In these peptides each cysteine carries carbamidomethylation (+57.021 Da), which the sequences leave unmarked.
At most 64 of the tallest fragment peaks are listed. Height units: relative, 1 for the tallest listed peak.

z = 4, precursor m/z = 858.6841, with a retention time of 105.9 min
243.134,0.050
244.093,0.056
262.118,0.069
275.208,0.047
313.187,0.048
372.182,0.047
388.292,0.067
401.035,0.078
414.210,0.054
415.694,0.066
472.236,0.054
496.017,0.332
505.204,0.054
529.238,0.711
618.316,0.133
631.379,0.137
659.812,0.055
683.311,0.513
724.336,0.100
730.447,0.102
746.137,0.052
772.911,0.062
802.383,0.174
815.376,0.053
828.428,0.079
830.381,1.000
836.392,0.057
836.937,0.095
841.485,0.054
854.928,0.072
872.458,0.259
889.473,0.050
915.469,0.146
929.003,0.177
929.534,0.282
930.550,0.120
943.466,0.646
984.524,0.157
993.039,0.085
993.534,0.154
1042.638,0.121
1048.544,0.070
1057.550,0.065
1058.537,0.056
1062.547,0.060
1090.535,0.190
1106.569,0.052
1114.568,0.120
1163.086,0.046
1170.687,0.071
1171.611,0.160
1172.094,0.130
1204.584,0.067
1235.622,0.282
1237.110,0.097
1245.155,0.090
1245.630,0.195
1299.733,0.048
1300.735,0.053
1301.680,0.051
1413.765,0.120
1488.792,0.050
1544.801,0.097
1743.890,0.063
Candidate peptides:
* RGAEDPGFIFNNEQLAQMNEQLAQVNELKK	almost certain, 99%
Modified residues: none
Precursor error: +3.9 ppm
Explained intensity: 76%
Bonds covered: 22 of 29
Taxon: Homo sapiens
Measured neutral mass: 3430.707 Da
Assigned peaks: 275.208 [y2], 388.292 [y3], 631.379 [y5], 730.447 [y6], 929.534 [y8], 1042.638 [y9], 1170.687 [y10], 1299.733 [y11], 1413.765 [y12], 1544.801 [y13], 772.911 [y13²⁺], 836.937 [y14²⁺], 1743.890 [y15], 872.458 [y15²⁺], 929.003 [y16²⁺], 993.039 [y17²⁺], 1057.550 [y18²⁺], 1114.568 [y19²⁺], 1301.680 [y22²⁺], 414.210 [b4], 529.238 [b5], 683.311 [b7], 830.381 [b8], 415.694 [b8²⁺], 943.466 [b9], 472.236 [b9²⁺], 1090.535 [b10], 1204.584 [b11], 659.812 [b12²⁺], 724.336 [b13²⁺], 841.485 [y7-NH3], 828.428 [y14-NH3²⁺], 984.524 [y17-NH3²⁺], 1048.544 [y18-H2O²⁺], 1163.086 [y20-NH3²⁺], 836.392 [b15-NH3²⁺], 802.383 [a8], 915.469 [a9], 243.134 [internal-EL], 244.093 [internal-NE], 262.118 [internal-FN], 313.187 [internal-QLA], 505.204 [internal-FNNE], 993.534 [y17²⁺ iso1], 1300.735 [y11 iso1]

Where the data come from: The sample was prepared from Homo sapiens. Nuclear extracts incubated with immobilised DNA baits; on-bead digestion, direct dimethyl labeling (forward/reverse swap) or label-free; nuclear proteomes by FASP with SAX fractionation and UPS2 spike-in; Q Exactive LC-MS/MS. Sample details: treatment: SP1 motif DNA; method: label-free; digestion: trypsin and LysC. The enzyme used for digestion was trypsin. For these spectra the fragmentation method was HCD.